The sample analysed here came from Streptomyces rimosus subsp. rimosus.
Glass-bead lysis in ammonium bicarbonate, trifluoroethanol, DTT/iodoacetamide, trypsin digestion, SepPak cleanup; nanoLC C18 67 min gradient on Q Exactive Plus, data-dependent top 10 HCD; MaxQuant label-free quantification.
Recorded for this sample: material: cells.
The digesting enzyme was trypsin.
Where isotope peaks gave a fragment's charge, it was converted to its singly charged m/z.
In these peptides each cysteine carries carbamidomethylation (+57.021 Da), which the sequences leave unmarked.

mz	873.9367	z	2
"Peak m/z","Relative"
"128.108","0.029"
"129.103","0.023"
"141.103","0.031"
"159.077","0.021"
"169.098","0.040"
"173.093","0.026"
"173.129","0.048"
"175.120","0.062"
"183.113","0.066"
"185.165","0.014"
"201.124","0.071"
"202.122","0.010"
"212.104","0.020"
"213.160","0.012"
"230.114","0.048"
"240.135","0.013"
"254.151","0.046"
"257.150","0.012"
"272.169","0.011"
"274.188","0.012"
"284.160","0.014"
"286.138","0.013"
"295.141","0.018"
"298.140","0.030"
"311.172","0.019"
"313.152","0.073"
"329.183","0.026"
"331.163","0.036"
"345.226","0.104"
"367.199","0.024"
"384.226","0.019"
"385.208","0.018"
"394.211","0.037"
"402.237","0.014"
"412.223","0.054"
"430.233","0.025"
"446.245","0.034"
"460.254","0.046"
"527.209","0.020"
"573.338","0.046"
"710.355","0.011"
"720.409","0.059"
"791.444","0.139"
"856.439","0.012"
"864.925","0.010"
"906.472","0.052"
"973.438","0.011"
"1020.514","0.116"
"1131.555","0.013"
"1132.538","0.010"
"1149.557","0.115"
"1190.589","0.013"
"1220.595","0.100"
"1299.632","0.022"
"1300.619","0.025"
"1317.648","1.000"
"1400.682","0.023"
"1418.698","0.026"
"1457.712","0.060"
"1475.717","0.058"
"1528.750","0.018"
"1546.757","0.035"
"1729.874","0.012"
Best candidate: VTAGTPAENDAFLDAVR
Confidence: 0.99
Competing matches: none found
Mods: none | Chemical formula: C75H119N21O27 | Calculated monoisotopic mass: 1745.8584 Da | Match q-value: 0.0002 | Protein match: Histidinol-phosphate aminotransferase (hisC, A0ABY3Z8B8) | Protein's organism: Streptomyces rimosus | Observed mass: 1745.859 Da | Residues whose order the peaks leave open: V1-T2
Assigned peaks:
1317.648	y12
791.444	y7
1020.514	y9
1149.557	y10
345.226	y3
1220.595	y11
201.124	b2
183.113	b2-H2O
175.120	y1
1457.712	y14-H2O
720.409	y6
1475.717	y14
412.223	b5-H2O
906.472	y8
173.129	a2
230.114	int TAG
573.338	y5
254.151	b3-H2O
460.254	y4
169.098	int PA
331.163	int TAGT
1546.757	y15
141.103	int PA-CO
298.140	int PAE
329.183	b4
173.093	int TA
1418.698	y13
430.233	b5
1300.619	y12-NH3
1400.682	y13-H2O
1299.632	y12-H2O
159.077	int GT
212.104	int TAG-H2O
527.209	int PAEND
311.172	b4-H2O
1528.750	y15-H2O
402.237	a5
1131.555	y10-H2O
274.188	y2
1132.538	y10-NH3